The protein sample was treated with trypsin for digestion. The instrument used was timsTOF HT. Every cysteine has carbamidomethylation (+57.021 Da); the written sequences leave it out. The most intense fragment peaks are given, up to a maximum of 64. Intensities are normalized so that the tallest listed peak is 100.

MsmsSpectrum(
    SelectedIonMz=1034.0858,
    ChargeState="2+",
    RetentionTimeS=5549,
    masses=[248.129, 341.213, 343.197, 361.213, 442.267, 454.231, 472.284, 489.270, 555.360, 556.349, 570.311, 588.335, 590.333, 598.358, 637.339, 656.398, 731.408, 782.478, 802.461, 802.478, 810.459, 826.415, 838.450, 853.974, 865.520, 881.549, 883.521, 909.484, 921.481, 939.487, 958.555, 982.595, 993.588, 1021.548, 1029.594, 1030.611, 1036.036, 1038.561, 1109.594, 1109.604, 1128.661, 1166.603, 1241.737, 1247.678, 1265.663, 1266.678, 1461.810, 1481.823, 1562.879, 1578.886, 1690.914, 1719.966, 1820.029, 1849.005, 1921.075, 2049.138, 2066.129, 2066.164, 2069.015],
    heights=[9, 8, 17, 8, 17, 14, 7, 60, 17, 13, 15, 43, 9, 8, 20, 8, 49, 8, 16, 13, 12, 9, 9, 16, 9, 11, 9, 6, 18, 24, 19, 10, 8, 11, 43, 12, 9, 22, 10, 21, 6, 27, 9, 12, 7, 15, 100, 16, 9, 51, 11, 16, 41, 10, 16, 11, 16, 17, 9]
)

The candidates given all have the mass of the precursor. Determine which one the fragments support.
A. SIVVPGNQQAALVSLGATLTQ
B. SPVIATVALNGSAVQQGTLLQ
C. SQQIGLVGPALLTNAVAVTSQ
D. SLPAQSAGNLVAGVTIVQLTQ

Candidate D: SLPAQSAGNLVAGVTIVQLTQ. Matched ions (b and y): 3 for A, 1 for B, 2 for C and 16 for D.

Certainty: near certain
Matched peaks: [(361.21, "y3"), (489.27, "y4"), (588.34, "y5"), (802.46, "y7"), (958.56, "y9"), (1029.59, "y10"), (1128.66, "y11"), (1241.74, "y12"), (826.42, "b9"), (939.49, "b10"), (1038.56, "b11"), (1109.59, "b12"), (1166.60, "b13"), (1578.89, "b17"), (1820.03, "b19"), (1921.08, "b20"), (343.20, "y3-H2O"), (883.52, "y8-H2O"), (1849.01, "y19-H2O"), (637.34, "b7-H2O"), (921.48, "b10-H2O"), (1247.68, "b14-H2O"), (1461.81, "b16-H2O"), (442.27, "internal TIVQ")]